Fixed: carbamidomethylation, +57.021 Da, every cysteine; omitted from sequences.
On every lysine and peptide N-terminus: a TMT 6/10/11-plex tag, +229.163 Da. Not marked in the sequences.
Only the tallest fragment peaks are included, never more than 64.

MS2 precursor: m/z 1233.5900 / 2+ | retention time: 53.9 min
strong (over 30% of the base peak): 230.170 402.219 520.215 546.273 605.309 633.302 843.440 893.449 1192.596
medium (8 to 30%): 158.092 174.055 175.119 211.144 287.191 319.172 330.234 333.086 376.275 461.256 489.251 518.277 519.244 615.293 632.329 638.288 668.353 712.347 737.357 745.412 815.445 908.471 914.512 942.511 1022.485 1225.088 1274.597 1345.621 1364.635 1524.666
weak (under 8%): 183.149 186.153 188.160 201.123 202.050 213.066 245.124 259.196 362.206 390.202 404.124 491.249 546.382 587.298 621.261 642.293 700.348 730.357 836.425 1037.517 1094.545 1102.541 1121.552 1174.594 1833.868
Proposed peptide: GDSGSPLVCGDAVEGVVTW(diox)GSR (fairly high, 90%)
PTMs: dioxidation on W19
Elemental formula: C100[13C]4H165N28[15N]O38S
Theoretical neutral mass: 2465.1696 Da
Error: -1.7 ppm
Explained intensity: 80%
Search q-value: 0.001
Order not shown by the fragments: G10-D11, T18-W19, G20-S21
Fragment matches:
| m/z | ion |
|---|---|
| 402.219 | b(2) |
| 605.309 | a(5) |
| 633.302 | b(5) |
| 230.170 | cleaved tag |
| 520.215 | y(4)-NH3 |
| 843.440 | b(7) |
| 893.449 | y(8) |
| 1192.596 | y(11) |
| 546.273 | b(4) |
| 942.511 | b(8) |
| 489.251 | b(3) |
| 175.119 | y(1) |
| 815.445 | a(7) |
| 615.293 | b(5)-H2O |
| 638.288 | y(5) |
| 287.191 | b(1) |
| 461.256 | a(3) |
| 1274.597 | b(11) |
| 1524.666 | y(14) |
| 333.086 | int. CGD |
| 158.092 | y(1)-NH3 |
| 319.172 | y(3) |
| 914.512 | a(8) |
| 737.357 | y(6) |
| 712.347 | b(6)-H2O |
| 518.277 | a(4) |
| 211.144 | int. PL |
| 1225.088 | prec-NH3++ |
| 1345.621 | b(12) |
| 1364.635 | y(13) |
| 1022.485 | y(9) |
| 730.357 | b(6) |
| 183.149 | int. PL-CO |
| 621.261 | y(5)-NH3 |
| 1833.868 | y(17) |
| 836.425 | y(7) |
| 1121.552 | y(10) |
| 259.196 | a(1) |
| 201.123 | int. VT |
| 642.293 | int. PLVCGD |
| 404.124 | int. CGDA |
| 1102.541 | b(9) |
| 1174.594 | y(11)-H2O |
| 245.124 | y(2)-NH3 |

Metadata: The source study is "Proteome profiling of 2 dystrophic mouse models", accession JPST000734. The sample is from Mus musculus. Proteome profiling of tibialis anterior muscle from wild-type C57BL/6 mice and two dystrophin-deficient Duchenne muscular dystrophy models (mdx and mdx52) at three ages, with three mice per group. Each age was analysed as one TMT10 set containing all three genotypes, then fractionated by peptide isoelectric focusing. Protease for the digest: trypsin. Spectra were recorded on Q Exactive using HCD fragmentation.